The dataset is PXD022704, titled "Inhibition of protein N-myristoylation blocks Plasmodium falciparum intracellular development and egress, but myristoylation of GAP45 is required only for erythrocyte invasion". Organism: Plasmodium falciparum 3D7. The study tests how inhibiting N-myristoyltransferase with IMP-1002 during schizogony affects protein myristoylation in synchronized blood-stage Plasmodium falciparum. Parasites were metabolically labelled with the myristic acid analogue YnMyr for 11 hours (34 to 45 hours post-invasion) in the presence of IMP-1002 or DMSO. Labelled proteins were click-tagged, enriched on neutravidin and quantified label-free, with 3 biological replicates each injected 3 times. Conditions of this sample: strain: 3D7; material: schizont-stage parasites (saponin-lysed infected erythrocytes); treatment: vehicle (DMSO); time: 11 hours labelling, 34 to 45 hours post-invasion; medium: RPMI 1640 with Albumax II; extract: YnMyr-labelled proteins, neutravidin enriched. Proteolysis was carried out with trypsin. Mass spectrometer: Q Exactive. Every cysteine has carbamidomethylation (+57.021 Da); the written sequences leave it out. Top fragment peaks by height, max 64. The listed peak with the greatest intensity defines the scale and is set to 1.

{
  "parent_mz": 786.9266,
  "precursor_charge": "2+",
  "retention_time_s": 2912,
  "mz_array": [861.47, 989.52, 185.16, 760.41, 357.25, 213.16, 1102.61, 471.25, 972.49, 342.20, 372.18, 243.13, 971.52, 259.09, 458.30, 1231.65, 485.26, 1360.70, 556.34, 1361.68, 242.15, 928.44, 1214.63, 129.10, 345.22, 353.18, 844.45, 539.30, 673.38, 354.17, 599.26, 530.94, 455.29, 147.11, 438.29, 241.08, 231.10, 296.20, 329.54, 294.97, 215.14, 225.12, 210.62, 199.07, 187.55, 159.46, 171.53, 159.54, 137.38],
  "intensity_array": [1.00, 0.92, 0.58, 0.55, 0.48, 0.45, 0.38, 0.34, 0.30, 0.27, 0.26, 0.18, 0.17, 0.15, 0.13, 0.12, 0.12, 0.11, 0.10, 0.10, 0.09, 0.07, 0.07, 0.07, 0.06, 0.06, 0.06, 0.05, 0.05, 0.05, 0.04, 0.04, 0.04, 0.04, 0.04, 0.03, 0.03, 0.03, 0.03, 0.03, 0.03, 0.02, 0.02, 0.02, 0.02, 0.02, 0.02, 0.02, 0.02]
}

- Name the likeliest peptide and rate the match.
  VLEELQTSTNTPLK 0.99

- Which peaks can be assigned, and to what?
  y1-H2O 129.10
y1 147.11
a2 185.16
b2 213.16
internal-LE-CO 215.14
internal-LE-H2O 225.12
internal-EE-CO 231.10
internal-EE-H2O 241.08
internal-LQ 242.15
internal-LE 243.13
internal-EE 259.09
b3 342.20
internal-LEE-H2O 354.17
y3 357.25
internal-LEE 372.18
y4 458.30
b4 471.25
internal-LEEL 485.26
y6 673.38
y7 760.41
y8-NH3 844.45
y8 861.47
y9-H2O 971.52
y9-NH3 972.49
y9 989.52
y10 1102.61
y11-NH3 1214.63
y11 1231.65
y12 1360.70